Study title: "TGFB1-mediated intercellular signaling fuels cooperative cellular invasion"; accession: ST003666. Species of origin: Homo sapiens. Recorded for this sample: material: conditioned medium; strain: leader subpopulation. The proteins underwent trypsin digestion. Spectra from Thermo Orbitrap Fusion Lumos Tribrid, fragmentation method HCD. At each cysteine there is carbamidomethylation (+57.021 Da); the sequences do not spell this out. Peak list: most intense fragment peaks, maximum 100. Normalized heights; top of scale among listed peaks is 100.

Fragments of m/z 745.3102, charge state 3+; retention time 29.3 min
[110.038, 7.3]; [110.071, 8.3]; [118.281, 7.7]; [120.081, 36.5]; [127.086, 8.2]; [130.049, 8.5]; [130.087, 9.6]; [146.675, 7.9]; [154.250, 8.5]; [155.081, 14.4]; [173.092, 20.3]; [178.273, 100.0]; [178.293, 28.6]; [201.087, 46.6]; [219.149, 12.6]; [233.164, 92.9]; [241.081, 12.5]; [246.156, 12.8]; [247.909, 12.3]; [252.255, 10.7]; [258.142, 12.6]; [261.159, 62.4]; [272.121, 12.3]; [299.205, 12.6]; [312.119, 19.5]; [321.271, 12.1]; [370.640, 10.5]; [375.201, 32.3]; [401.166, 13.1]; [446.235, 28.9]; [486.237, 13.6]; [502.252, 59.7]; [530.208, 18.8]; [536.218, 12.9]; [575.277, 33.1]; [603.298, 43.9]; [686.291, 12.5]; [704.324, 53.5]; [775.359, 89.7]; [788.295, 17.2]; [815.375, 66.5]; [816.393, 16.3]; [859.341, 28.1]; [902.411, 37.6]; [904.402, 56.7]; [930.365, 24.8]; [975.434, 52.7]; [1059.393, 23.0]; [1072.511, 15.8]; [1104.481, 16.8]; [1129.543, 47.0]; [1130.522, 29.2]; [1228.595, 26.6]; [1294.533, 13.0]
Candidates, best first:
1. VGEEDEEAAEAEAEAEEAERA | 99%
PTMs: none
Theoretical neutral mass: 2232.9142 Da
Matched intensity: 33%
From protein: Neurosecretory protein VGF (VGF, O15240)
Protein positions: 378-398
Observed mass: 2232.909 Da
Specificity: one end was not made by the enzyme
Interpreted peaks: 246.16 y2 | 258.14 a3 | 375.20 y3 | 401.17 internal EEAA | 446.24 y4 | 530.21 b5 | 575.28 y5 | 704.32 y6 | 775.36 y7 | 788.30 b7 | 859.34 b8 | 904.40 y8 | 930.37 b9 | 975.43 y9 | 1104.48 y10